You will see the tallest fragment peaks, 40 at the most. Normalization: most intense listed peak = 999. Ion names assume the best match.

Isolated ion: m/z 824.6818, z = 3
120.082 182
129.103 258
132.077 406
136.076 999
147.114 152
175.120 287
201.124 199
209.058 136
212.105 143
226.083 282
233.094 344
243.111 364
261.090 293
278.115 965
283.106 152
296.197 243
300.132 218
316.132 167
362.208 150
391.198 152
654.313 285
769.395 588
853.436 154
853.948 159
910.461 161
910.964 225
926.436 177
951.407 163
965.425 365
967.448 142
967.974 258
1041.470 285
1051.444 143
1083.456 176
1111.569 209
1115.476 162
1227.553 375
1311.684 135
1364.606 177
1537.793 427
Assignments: 1227.553 = y9, 243.111 = b2, 175.120 = y1, 1041.470 = y8, 226.083 = b2-NH3, 300.132 = b3, 120.082 = imm(F), 926.436 = y7, 1364.606 = y10, 951.407 = y15++, 1115.476 = y19++, 391.198 = y3, 283.106 = b3-NH3, 1051.444 = y17++
Best candidate: NQGAAESDSM[+15.9949]THWDTTFWSER
Estimated confidence: 99%
Mods: oxidation on M10
Chemical formula: C104H146N30O39S
Calculated monoisotopic mass: 2471.0084 Da
Mass error: +6.1 ppm
Bond coverage: 10 of 20
Measured neutral mass: 2471.024 Da
Stretches of unproven order: N1-Q2, A5-E6, S7-T11, T15-W18, S19-E20

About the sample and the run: Sample: Arabidopsis thaliana. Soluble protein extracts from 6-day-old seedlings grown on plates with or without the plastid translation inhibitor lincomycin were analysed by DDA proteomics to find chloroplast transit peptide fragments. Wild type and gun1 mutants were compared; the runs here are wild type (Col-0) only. The sample: strain: Col-0; genotype: wild type; material: seedlings (cotyledons); treatment: none (no lincomycin); time: 6 days after sowing; extract: soluble protein fraction. Proteolysis: trypsin. The mass spectrometer was Q Exactive.